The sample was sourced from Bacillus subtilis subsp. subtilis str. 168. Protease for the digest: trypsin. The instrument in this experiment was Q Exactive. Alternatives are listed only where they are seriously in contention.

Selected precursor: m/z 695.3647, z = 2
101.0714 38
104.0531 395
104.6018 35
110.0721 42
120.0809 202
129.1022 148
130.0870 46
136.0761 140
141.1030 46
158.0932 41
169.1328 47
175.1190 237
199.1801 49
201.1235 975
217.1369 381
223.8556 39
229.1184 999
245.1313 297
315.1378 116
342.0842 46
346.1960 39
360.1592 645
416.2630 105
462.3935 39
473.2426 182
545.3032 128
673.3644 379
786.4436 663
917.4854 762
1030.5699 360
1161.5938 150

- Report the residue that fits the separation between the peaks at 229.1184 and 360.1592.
  The spacing of 131.0408 matches methionine (M), whose residue mass is 131.0405.

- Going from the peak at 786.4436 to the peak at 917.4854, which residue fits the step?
  That is a gap of 131.0418, so it matches methionine (M) (residue mass 131.0405).

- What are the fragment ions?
  175.1190 y1; 416.2630 y3; 545.3032 y4; 673.3644 y5; 786.4436 y6; 917.4854 y7; 1030.5699 y8; 229.1184 b2; 360.1592 b3; 473.2426 b4; 158.0932 y1-NH3; 201.1235 a2; 217.1369 internal-IM-CO; 245.1313 internal-IM; 101.0714 imm. Q; 104.0531 imm. M

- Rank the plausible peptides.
  DIMLMIQEQIR
Probability correct: 99%

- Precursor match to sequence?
  Calculation gives m/z 695.3651, hence an error of -0.5 ppm.

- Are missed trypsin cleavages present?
  No site was missed.

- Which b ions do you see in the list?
  b2, b3 and b4.

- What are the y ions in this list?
  y1, y3, y4, y5, y6, y7 and y8.